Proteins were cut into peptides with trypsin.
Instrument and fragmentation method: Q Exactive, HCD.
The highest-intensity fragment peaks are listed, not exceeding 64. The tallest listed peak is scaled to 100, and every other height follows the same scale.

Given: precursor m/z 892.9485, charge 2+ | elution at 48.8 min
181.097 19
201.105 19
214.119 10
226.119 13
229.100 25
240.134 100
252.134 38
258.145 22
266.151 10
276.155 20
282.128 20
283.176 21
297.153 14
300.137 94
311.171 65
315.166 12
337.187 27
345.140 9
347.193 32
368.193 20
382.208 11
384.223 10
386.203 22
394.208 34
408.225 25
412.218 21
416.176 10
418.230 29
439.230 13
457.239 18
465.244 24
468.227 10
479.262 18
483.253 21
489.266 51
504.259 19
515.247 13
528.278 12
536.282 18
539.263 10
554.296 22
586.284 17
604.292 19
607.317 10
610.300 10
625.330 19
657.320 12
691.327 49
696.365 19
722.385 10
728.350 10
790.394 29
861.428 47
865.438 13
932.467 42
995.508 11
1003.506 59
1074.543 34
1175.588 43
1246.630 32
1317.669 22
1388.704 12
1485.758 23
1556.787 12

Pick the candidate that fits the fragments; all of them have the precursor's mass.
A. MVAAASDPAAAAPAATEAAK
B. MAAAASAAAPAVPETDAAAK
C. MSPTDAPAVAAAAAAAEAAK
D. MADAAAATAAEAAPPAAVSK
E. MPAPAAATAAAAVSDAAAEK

MPAPAAATAAAAVSDAAAEK, choice E. Number of matched b and y ions: 1 for A, 0 for B, 2 for C, 0 for D and 23 for E.

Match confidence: firm, 99%
Annotated peaks:
- a2, 201.11
- int(AAA), 214.12
- b2, 229.10
- int(APA), 240.13
- y2-H2O, 258.15
- int(PAP), 266.15
- y2, 276.16
- b3-H2O, 282.13
- b3, 300.14
- int(APAA), 311.17
- int(AAAT), 315.17
- int(PAPA), 337.19
- int(SDAA), 345.14
- y3, 347.19
- int(PAPAA), 408.23
- int(PAAAT), 412.22
- y4, 418.23
- b5, 468.23
- int(PAPAAA), 479.26
- int(PAAATA), 483.25
- y5, 489.27
- b6, 539.26
- y6-H2O, 586.28
- y6, 604.29
- b7, 610.30
- y7, 691.33
- y8, 790.39
- y9, 861.43
- y10, 932.47
- b12, 995.51
- y11, 1003.51
- y12, 1074.54
- y13, 1175.59
- y14, 1246.63
- y15, 1317.67
- y16, 1388.70
- y17, 1485.76
- y18, 1556.79